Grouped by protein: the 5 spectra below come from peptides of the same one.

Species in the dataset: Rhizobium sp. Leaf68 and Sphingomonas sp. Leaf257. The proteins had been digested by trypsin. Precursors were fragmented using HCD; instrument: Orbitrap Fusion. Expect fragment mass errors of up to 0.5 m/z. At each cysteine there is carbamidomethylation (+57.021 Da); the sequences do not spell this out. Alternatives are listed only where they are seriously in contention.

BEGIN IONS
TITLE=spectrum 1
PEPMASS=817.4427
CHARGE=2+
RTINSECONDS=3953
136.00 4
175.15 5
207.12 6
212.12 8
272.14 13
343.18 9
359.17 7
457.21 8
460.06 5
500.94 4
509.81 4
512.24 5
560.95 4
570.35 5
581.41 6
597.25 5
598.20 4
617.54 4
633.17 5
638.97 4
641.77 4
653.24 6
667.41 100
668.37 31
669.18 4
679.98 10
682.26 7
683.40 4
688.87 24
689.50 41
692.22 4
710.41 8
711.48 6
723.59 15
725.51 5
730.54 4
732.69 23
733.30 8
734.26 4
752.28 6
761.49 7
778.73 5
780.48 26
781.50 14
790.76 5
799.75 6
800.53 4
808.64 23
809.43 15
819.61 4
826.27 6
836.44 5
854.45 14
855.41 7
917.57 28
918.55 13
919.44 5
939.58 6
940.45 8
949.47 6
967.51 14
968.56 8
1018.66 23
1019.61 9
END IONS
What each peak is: 175.15 y1+ +R, 272.14 y2+ +P, 343.18 y3+ +A, 457.21 y4+ +N, 570.35 y5+ +I, 667.41 y6+ +P, 780.48 y7+ +L, 917.57 y8+ +H, 1018.66 y9+ +T, 509.81 y9++, 688.87 y12++ +PNF, 732.69 y13++ +S, 854.45 b8+, 967.51 b9+ +L, 679.98 y12-H2O++, 723.59 y13-H2O++, 836.44 b8-H2O+, 949.47 b9-H2O+, 808.64 parent-H2O++, 668.37 y6+ isotope, 781.50 y7+ isotope, 855.41 b8+ isotope, 918.55 y8+ isotope, 968.56 b9+ isotope, 1019.61 y9+ isotope
Peptide: LGSPNFTHLPINAPR, probability 0.99

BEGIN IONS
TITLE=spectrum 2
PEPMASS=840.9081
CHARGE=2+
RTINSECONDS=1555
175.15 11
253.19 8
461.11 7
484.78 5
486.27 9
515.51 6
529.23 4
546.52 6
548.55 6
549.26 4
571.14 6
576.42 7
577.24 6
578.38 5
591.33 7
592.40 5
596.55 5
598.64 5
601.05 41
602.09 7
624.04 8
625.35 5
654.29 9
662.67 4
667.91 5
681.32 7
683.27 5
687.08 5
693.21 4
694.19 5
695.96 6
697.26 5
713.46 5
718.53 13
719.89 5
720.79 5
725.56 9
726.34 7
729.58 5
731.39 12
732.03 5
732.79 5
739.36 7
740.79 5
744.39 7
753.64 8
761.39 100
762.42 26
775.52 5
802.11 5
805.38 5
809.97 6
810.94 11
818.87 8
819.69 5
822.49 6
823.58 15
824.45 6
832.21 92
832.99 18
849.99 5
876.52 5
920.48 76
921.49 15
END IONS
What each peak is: 175.15 y1+ +R, 761.39 y6+, 486.27 b4+, 805.38 b7+ +TFA, 920.48 b8+ +D, 718.53 b12++, 744.39 y6-NH3+, 253.19 b2-NH3+, 832.21 parent-H2O++, 762.42 y6+ isotope, 921.49 b8+ isotope
Peptide: IRSETFADHYSQAR, probability 0.99

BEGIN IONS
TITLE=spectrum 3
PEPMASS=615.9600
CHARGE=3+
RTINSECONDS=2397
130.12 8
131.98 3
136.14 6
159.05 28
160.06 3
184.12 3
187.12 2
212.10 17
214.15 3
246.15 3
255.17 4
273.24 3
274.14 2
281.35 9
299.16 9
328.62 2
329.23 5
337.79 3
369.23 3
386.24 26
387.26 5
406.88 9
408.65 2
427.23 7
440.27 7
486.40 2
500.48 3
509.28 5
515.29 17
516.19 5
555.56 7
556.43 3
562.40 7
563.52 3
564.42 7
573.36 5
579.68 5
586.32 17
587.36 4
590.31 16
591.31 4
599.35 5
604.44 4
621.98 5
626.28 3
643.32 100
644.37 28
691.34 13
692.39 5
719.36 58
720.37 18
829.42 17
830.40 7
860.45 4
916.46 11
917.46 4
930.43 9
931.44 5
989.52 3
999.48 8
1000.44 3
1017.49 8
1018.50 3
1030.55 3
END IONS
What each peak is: 329.23 y3+ +GPR, 386.24 y4+ +G, 515.29 y5+ +E, 586.32 y6+ +A, 643.32 y7+ +G, 829.42 y8+ +W, 916.46 y9+ +S, 1030.55 y10+ +N, 564.42 y11++ +P, 214.15 b2+ +GR, 427.23 b4+ +VN, 590.31 b5+ +Y, 719.36 b6+ +E, 930.43 b8+ +PN, 1017.49 b9+ +S, 509.28 b9++, 255.17 y2-NH3+, 369.23 y4-NH3+, 626.28 y7-NH3+, 999.48 b9-H2O+, 691.34 a6+, 136.14 imm(Y), 159.05 imm(W), 387.26 y4+ isotope, 516.19 y5+ isotope, 587.36 y6+ isotope, 591.31 b5+ isotope, 644.37 y7+ isotope, 720.37 b6+ isotope, 830.40 y8+ isotope, 917.46 y9+ isotope, 931.44 b8+ isotope, 1018.50 b9+ isotope
Peptide: GRVNYEPNSWGAEGGPR, probability 0.99

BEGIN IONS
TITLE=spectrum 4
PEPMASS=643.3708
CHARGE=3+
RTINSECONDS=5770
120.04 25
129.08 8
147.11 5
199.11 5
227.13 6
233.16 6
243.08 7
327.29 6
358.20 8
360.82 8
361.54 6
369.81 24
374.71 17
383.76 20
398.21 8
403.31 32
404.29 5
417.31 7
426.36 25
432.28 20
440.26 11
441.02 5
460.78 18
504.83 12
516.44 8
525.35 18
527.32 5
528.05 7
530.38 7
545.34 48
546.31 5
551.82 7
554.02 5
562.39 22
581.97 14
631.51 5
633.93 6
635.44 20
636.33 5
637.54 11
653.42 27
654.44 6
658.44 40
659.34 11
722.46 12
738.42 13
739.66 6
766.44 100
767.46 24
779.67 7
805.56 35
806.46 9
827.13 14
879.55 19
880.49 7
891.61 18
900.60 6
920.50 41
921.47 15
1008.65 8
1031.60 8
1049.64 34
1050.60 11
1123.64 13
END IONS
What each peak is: 147.11 y1+ +K, 432.28 y3+ +RE, 545.34 y4+ +L, 658.44 y5+ +I, 805.56 y6+ +F, 403.31 y6++, 920.50 y7+ +D, 460.78 y7++, 1049.64 y8+ +E, 525.35 y8++, 581.97 y9++ +L, 900.60 y15++, 129.08 b2+ +AG, 398.21 b4+ +LR, 653.42 b7+ +GPT, 327.29 b7++, 383.76 b8++ +L, 879.55 b9+ +L, 440.26 b9++, 1008.65 b10+ +E, 504.83 b10++, 1123.64 b11+ +D, 562.39 b11++, 827.13 b15++, 527.32 y4-H2O+, 1031.60 y8-H2O+, 516.44 y8-H2O++, 635.44 b7-H2O+, 374.71 b8-H2O++, 891.61 b16++ or y15-H2O++, 637.54 parent-H2O+++, 120.04 imm(F), 546.31 y4+ isotope, 654.44 b7+ isotope, 659.34 y5+ isotope, 806.46 y6+ isotope, 880.49 b9+ isotope, 921.47 y7+ isotope, 1050.60 y8+ isotope
Peptide: AGLRGPTLLEDFILREK, probability 0.99

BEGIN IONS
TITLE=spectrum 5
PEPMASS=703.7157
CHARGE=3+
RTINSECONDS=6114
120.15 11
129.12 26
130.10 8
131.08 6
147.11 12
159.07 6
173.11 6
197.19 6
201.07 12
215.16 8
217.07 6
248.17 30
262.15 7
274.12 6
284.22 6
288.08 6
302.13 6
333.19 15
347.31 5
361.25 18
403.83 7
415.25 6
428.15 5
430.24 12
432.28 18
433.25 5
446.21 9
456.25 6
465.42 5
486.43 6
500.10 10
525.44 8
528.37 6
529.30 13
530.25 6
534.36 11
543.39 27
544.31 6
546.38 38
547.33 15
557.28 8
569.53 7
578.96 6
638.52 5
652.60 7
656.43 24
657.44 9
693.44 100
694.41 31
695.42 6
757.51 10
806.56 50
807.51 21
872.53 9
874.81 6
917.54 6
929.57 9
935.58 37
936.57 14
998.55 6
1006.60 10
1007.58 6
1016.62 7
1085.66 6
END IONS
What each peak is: 147.11 y1+ +K, 248.17 y2+ +T, 361.25 y3+ +L, 432.28 y4+ +A, 546.38 y5+ +N, 693.44 y6+ +F, 347.31 y6++, 806.56 y7+ +L, 403.83 y7++, 935.58 y8+ +E, 1006.60 y9+ +A, 430.24 b4+, 543.39 b5+ +L, 656.43 b6+ +L, 757.51 b7+ +T, 872.53 b8+ +D, 929.57 b9+ +G, 465.42 b9++, 1016.62 b10+ +S, 652.60 b13++ +SAE, 129.12 y1-H2O+, 415.25 y4-NH3+, 528.37 y5-H2O+, 529.30 y5-NH3+, 917.54 y8-H2O+, 525.44 b5-H2O+, 638.52 b6-H2O+, 998.55 b10-H2O+, 500.10 b10-H2O++, 1085.66 b11-H2O+, 578.96 b12-H2O++, 120.15 imm(F), 433.25 y4+ isotope, 530.25 y5-NH3+ isotope, 544.31 b5+ isotope, 657.44 b6+ isotope, 694.41 y6+ isotope, 807.51 y7+ isotope, 936.57 y8+ isotope, 1007.58 y9+ isotope
Peptide: KMGLLLTDGSSAELFNALTK, probability 0.99

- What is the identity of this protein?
  Catalase (HKX05_19820, A0A7Y7QYC4, Sphingomonas sanguinis).

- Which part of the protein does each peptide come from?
  AGLRGPTLLEDFILREK (72-88), LGSPNFTHLPINAPR (398-412), GRVNYEPNSWGAEGGPR (431-447), IRSETFADHYSQAR (468-481), KMGLLLTDGSSAELFNALTK (571-590).

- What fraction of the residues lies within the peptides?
  Together they cover 83 out of 722 residues (11%).